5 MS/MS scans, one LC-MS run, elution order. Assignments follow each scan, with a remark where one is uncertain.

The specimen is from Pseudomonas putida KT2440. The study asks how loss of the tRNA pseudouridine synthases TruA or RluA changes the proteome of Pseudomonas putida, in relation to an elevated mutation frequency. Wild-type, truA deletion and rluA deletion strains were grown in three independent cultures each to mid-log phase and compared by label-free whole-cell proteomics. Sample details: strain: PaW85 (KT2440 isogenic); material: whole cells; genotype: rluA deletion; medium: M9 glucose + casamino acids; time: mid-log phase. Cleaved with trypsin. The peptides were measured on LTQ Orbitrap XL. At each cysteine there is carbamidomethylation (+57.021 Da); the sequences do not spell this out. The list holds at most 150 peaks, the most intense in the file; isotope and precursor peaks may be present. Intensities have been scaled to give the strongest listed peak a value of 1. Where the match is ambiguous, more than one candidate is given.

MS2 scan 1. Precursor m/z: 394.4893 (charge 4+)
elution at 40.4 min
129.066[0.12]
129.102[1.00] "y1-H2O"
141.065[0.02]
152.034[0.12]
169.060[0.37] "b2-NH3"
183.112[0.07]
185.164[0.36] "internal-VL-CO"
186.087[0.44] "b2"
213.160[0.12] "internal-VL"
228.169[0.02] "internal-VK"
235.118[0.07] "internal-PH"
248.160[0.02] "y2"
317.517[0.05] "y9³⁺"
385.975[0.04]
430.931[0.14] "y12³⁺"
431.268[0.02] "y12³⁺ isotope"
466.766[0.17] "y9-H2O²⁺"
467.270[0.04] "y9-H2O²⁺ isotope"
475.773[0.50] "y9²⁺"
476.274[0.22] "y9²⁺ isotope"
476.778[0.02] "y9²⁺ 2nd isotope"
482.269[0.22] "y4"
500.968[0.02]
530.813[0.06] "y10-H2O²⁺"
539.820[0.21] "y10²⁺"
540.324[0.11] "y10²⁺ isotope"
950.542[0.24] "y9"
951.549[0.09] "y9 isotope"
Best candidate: GQVLVKPGSVKPHTK
Confidence: very likely, 90%
Chemical formula: C71H123N21O19; Monoisotopic mass: 1573.9304 Da; Mass error: -1.5 ppm; Matched intensity: 92%; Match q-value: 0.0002; Neutral mass: 1573.928 Da

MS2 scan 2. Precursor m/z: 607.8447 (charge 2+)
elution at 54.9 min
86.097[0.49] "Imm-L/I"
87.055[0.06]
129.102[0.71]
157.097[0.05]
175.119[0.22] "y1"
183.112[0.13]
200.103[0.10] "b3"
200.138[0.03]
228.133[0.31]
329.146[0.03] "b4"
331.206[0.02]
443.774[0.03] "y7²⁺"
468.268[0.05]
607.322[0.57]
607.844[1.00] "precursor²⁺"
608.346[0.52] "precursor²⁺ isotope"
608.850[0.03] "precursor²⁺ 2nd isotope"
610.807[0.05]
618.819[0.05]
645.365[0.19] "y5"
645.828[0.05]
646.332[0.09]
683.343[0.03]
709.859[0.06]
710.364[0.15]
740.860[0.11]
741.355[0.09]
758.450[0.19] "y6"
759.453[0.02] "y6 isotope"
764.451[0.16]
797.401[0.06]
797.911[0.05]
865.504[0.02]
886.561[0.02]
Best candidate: AGAEKLQQTLR
Confidence: near certain, 99%
Chemical formula: C51H91N17O17; Monoisotopic mass: 1213.6779 Da; Mass error: -2.5 ppm; Matched intensity: 49%; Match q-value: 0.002; Neutral mass: 1213.675 Da
Probable co-eluting peptide: LNIDENQETPAKHGVR/3 at m/z 607.65, with b2 228.133, y3 331.206, y4 468.268, y7 764.451, y8 865.504

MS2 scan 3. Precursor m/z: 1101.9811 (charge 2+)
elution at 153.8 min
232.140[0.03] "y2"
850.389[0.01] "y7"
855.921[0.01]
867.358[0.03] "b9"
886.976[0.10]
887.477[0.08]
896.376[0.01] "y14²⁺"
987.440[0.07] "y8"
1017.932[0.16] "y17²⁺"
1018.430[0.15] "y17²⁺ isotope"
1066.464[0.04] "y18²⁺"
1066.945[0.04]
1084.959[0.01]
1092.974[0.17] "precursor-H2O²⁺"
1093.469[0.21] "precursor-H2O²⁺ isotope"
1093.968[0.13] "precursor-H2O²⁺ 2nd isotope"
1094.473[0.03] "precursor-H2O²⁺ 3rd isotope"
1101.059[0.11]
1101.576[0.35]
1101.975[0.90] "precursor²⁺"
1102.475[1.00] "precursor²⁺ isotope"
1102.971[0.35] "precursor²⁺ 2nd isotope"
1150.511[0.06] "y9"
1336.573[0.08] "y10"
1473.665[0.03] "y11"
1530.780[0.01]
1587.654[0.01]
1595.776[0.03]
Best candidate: APGGEGFNHWYHCVVMEGR
Confidence: very likely, 90%
Chemical formula: C97H135N29O27S2; Monoisotopic mass: 2201.9524 Da; Mass error: -2.1 ppm; Matched intensity: 82%; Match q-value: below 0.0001; Neutral mass: 2201.948 Da

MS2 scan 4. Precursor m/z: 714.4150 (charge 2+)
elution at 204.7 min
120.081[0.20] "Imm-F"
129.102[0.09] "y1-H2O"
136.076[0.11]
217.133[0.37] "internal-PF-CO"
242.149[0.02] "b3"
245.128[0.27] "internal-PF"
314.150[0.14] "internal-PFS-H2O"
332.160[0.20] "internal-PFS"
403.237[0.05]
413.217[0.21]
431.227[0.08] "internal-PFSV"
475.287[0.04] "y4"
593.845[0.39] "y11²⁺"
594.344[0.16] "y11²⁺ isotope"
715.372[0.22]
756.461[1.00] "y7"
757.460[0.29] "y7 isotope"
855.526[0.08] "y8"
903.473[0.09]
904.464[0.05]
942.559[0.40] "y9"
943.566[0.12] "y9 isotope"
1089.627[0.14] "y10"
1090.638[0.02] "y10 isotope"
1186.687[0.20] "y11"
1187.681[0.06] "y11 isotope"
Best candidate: AGLPFSVPALTLNK
Confidence: very likely, 90%
Chemical formula: C67H110N16O18; Monoisotopic mass: 1426.8184 Da; Mass error: -2.1 ppm; Matched intensity: 86%; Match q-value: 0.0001; Neutral mass: 1426.815 Da

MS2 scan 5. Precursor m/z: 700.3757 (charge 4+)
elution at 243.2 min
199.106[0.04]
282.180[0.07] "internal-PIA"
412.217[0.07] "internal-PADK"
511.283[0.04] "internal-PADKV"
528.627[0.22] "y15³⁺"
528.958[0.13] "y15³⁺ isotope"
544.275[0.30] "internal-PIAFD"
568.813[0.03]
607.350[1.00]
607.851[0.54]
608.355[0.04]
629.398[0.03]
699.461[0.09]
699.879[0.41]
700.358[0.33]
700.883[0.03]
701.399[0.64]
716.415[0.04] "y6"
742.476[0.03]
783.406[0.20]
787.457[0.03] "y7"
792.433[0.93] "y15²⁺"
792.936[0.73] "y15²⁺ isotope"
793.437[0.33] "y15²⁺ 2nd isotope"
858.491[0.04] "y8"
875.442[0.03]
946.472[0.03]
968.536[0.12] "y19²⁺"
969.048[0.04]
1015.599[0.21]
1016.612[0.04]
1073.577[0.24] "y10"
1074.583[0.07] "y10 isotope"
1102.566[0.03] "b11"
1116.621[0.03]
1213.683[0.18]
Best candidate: GVYPIAFDPAALPADKVSQAAVDELLK
Confidence: toss-up, 45%
Runners-up: GVYPIAFDPAALPADKVSQAAVDELIK, toss-up, 45%
The sequence fits with Ile and with Leu.
Neutral mass: 2797.474 Da